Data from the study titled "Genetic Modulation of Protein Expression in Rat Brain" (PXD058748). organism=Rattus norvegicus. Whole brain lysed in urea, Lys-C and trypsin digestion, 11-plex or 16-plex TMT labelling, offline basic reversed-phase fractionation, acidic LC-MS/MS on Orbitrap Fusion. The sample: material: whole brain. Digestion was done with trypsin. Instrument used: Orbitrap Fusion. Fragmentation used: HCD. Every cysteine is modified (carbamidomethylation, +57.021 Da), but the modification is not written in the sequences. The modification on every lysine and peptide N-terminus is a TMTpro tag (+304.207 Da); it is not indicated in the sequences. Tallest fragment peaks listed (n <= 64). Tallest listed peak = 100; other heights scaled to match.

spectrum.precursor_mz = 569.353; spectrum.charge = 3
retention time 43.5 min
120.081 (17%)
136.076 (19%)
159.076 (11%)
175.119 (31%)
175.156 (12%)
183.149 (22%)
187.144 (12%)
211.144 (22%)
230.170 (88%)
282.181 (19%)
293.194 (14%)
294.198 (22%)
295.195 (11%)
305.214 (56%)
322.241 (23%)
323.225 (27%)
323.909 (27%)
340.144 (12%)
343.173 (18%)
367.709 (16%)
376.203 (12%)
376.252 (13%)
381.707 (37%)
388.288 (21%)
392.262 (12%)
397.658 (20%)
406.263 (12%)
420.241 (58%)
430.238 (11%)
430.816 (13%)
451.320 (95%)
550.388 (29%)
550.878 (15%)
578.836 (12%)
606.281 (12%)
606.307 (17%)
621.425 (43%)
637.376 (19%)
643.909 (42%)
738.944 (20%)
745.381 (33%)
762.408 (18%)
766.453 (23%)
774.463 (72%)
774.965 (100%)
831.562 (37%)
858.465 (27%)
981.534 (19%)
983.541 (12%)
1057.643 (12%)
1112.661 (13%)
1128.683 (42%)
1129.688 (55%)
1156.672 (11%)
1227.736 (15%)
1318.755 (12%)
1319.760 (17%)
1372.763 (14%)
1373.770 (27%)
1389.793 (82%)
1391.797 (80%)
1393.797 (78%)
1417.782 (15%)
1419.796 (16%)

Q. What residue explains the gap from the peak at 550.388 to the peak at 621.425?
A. The two peaks differ by 71.037; this matches alanine (A), residue mass 71.037.

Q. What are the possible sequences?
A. DGERLPLAVK
How sure: 99%
Other candidates: none close

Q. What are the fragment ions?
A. 451.320 y1 +K, 550.388 y2 +V, 621.425 y3 +A, 831.562 y5 +PL, 550.878 y7 2+ +RL, 643.909 y9 2+ +GE, 420.241 b1 +D, 606.307 b3 +GE, 762.408 b4 +R, 381.707 b4 2+, 1156.672 b8, 578.836 b8 2+, 745.381 b4-NH3, 858.465 b5-NH3, 282.181 internal PLA, 343.173 internal GER, 305.214 intact tag

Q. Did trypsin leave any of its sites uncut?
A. 1, C-terminal to R4.

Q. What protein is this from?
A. Coatomer subunit beta' (Copb2, O35142), residues 337 to 346.

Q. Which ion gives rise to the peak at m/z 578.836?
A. Peak at m/z 578.836, assigned b8 2+: the first 8 residues (DGERLPLA), charge 2+.

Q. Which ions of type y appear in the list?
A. y1, y2, y3, y5, y7 and y9.